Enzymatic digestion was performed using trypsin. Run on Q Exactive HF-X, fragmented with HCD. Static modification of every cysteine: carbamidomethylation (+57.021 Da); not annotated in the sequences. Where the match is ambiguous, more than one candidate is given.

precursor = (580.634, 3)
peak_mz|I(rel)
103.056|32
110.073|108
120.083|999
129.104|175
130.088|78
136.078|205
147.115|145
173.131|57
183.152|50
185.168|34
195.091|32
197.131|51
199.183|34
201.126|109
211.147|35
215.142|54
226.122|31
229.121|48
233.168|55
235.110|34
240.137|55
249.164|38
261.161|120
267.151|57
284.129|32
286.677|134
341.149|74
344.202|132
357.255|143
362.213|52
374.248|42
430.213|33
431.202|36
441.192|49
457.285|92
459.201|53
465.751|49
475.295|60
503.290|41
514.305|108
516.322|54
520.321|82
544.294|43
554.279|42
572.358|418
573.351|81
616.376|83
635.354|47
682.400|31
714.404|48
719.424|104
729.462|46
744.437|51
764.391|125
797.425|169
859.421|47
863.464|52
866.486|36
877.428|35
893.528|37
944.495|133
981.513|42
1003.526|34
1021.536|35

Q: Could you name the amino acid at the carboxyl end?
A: K (lysine).

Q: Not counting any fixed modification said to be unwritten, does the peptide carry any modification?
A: Modifications to report: none.

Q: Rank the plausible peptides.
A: HGYTLFGTVEDYPIK
Probability: 99%
Runners-up: none close

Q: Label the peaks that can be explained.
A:
147.115: y1+
357.255: y3+
520.321: y4+
635.354: y5+
764.391: y6+
863.464: y7+
1021.536: y9+
195.091: b2+
459.201: b4+
877.428: b8+
129.104: y1-H2O+
130.088: y1-NH3+
503.290: y4-NH3+
1003.526: y9-H2O+
441.192: b4-H2O+
554.279: b5-H2O+
859.421: b8-H2O+
430.213: b8-H2O++
173.131: TV-CO internal
183.152: PI-CO internal
197.131: TL-H2O internal
201.126: TV internal
211.147: PI internal
215.142: TL internal
229.121: VE internal
344.202: TLF-H2O internal
362.213: TLF internal
110.073: imm H
120.083: imm F
136.078: imm Y

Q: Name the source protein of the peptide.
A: GNAT family N-acetyltransferase (RAK27_00795, A0AAW9JNY3, Carnobacterium maltaromaticum), residues 113 to 127.

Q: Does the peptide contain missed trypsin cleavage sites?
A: The peptide contains none.